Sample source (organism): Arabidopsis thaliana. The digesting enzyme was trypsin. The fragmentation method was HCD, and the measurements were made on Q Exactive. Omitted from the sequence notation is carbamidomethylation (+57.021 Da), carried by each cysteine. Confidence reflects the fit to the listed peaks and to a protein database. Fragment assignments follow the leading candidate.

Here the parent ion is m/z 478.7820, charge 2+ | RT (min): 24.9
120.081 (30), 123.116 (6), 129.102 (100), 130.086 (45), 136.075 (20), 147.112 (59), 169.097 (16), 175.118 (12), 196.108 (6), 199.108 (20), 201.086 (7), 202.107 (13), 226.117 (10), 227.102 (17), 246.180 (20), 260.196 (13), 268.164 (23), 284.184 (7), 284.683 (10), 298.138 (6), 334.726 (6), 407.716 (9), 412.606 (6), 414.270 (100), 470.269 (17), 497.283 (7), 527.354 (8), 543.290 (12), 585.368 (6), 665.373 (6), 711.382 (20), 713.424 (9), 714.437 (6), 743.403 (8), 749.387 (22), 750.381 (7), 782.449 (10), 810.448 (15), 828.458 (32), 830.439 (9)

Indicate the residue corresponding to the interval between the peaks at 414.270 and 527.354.
Delta = 113.084; match: leucine or isoleucine (L/I) (residue mass 113.084).

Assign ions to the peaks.
147.112 is y1 +K; 246.180 is y2 +V; 414.270 is y4 +PA; 527.354 is y5 +I; 713.424 is y6 +W; 828.458 is y7 +S[+27.9949]; 543.290 is b4; 711.382 is b6 +PA; 810.448 is b7 +V; 129.102 is y1-H2O; 130.086 is y1-NH3; 226.117 is b2-H2O; 227.102 is b2-NH3; 782.449 is a7; 470.269 is precursor-NH3^2; 169.097 is int. PA; 268.164 is int. PAV

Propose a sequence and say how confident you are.
KS[+27.9949]WIPAVK
Confidence: 90%

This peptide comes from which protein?
Chlorophyll a-b binding protein, chloroplastic (AN1_LOCUS1714, A0A654EA44), residues 55 to 62 (other genes whose proteins hold it: 3).

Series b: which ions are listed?
b4, b6 and b7.

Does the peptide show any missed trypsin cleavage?
missed=1; after K1.